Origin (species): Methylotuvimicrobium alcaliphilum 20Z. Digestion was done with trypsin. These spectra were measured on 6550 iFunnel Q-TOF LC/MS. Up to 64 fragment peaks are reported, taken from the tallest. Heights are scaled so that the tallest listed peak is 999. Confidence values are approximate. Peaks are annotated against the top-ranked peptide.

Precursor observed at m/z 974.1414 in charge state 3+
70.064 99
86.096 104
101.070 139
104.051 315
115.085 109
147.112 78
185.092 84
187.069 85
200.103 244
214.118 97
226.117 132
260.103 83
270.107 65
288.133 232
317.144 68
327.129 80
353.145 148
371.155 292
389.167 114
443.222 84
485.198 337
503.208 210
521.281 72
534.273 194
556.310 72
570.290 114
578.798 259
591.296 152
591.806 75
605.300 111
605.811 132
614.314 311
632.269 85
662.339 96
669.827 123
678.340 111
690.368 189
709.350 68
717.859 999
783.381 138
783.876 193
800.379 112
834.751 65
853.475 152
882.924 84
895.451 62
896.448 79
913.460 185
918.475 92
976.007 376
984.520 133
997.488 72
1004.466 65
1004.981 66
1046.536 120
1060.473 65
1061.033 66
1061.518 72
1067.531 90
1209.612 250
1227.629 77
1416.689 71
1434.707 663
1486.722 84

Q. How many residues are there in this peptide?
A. 27 residues in total.

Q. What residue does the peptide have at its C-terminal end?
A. That is lysine (K).

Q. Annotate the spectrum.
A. 147.112 is y1 +K, 591.296 is y5, 690.368 is y6 +V, 918.475 is y8 +DI, 1046.536 is y9 +Q, 1209.612 is y10 +Y, 605.300 is y10(2+), 1434.707 is y12 +PQ, 717.859 is y12(2+), 783.381 is y13(2+) +M, 882.924 is y15(2+) +AQ, 1061.033 is y19(2+), 187.069 is b2 +DA, 389.167 is b4 +TT, 503.208 is b5 +N, 800.379 is b8 +PSL, 913.460 is b9 +I, 1227.629 is b13, 1486.722 is b15 +QM, 1416.689 is y12-H2O, 709.350 is y12-NH3(2+), 270.107 is b3-H2O, 371.155 is b4-H2O, 485.198 is b5-H2O, 895.451 is b9-H2O, 896.448 is b9-NH3, 997.488 is b10-NH3, 1067.531 is b11-H2O, 185.092 is int. PS, 200.103 is int. AQ, 214.118 is int. AAA, 226.117 is int. PQ, 317.144 is int. TTN, 632.269 is int. PQYQD, 70.064 is immonium P, 86.096 is immonium L/I, 101.070 is immonium Q, 104.051 is immonium M, 783.876 is y13(2+) M+1

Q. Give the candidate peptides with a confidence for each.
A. DATTNPSLITAAAQMPQYQDIVDDTLK, probability 99%

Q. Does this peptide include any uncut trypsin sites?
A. No missed sites.

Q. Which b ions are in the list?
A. b2, b4, b5, b8, b9, b13 and b15.